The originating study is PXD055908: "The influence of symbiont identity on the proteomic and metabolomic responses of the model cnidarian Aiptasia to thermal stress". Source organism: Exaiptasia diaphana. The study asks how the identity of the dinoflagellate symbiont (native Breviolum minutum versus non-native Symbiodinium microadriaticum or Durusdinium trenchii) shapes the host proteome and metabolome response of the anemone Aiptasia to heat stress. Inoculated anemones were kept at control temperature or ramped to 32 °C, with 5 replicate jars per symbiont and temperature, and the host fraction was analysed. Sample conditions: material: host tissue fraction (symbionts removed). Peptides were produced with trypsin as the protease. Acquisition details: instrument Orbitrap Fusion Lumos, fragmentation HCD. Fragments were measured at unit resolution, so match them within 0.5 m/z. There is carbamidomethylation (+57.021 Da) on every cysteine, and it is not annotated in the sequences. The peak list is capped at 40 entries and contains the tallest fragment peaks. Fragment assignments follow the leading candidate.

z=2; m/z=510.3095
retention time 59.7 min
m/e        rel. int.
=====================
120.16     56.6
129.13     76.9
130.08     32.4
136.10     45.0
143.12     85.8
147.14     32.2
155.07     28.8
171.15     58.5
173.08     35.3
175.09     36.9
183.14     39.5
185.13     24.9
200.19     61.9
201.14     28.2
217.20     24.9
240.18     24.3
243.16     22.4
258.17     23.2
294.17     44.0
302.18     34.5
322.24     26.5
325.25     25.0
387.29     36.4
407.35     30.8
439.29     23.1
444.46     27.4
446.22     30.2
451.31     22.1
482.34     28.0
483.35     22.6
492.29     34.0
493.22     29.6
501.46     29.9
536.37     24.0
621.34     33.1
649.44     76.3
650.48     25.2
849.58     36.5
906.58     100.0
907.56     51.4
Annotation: 120.16 (immonium F), 129.13 (y1-H2O), 143.12 (a2), 147.14 (y1), 171.15 (b2), 240.18 (b3-H2O), 258.17 (b3), 294.17 (y2), 325.25 (y5^2+), 407.35 (y3), 501.46 (precursor-H2O^2+), 536.37 (y4), 649.44 (y5), 650.48 (y5 iso1), 849.58 (y7), 906.58 (y8), 907.56 (y8 iso1)
Call: IGSIIEIFK
Estimated confidence: very strong
Molecular formula: C49H82N10O13
Calculated monoisotopic mass: 1018.6063 Da
Backbone bonds with an ion: 8 of 8
Protein: DM10 domain-containing protein (A0A913XW34)
Residues: 486-494
Organism: Exaiptasia diaphana
Neutral mass: 1018.604 Da